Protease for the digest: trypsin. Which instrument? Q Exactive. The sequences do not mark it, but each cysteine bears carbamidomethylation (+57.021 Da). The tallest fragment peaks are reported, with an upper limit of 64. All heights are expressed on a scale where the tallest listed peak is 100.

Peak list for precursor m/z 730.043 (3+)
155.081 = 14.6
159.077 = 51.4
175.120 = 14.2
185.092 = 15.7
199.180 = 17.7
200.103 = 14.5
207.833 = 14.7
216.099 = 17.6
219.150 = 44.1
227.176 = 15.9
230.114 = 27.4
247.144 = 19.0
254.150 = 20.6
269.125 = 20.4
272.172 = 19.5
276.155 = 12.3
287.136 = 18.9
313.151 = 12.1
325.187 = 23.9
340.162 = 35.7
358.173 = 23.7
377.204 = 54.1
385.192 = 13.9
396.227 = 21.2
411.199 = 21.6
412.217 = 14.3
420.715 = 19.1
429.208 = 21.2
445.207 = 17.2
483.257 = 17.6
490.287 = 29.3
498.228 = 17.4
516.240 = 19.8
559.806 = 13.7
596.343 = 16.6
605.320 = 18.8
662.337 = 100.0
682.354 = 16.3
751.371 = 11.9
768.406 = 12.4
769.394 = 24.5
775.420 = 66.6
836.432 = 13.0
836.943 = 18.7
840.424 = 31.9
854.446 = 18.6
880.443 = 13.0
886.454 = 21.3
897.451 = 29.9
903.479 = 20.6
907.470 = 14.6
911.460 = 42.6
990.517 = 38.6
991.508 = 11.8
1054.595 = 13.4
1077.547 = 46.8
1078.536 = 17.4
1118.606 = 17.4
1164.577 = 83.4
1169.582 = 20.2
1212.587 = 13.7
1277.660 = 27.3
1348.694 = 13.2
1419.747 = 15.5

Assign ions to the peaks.
m/z 276.155: y2+ +EK
m/z 377.204: y3+ +T
m/z 490.287: y4+ +I
m/z 605.320: y5+ +D
m/z 662.337: y6+ +G
m/z 775.420: y7+ +L
m/z 903.479: y8+ +Q
m/z 990.517: y9+ +S
m/z 1077.547: y10+ +S
m/z 1164.577: y11+ +S
m/z 1277.660: y12+ +L
m/z 1348.694: y13+ +A
m/z 1419.747: y14+ +A
m/z 836.943: y17++ +PGV
m/z 159.077: b2+ +SA
m/z 230.114: b3+ +A
m/z 287.136: b4+ +G
m/z 358.173: b5+ +A
m/z 429.208: b6+ +A
m/z 516.240: b7+ +S
m/z 840.424: b11+
m/z 911.460: b12+ +A
m/z 886.454: y8-NH3+
m/z 907.470: y19-NH3++
m/z 269.125: b4-H2O+
m/z 340.162: b5-H2O+
m/z 411.199: b6-H2O+
m/z 498.228: b7-H2O+
m/z 751.371: b10-H2O+
m/z 155.081: int(PG)
m/z 185.092: int(SP)
m/z 200.103: int(AAG)
m/z 216.099: int(SQ)
m/z 254.150: int(PGV)
m/z 313.151: int(ASPG)
m/z 325.187: int(PGVA)
m/z 396.227: int(PGVAA)

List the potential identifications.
{"SAAGAASPGVAALSSSQLGDITEK": "very strong"}

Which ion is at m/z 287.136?
m/z: 287.136 | Ion: b4+ | Description: the first 4 residues (SAAG), charge 1+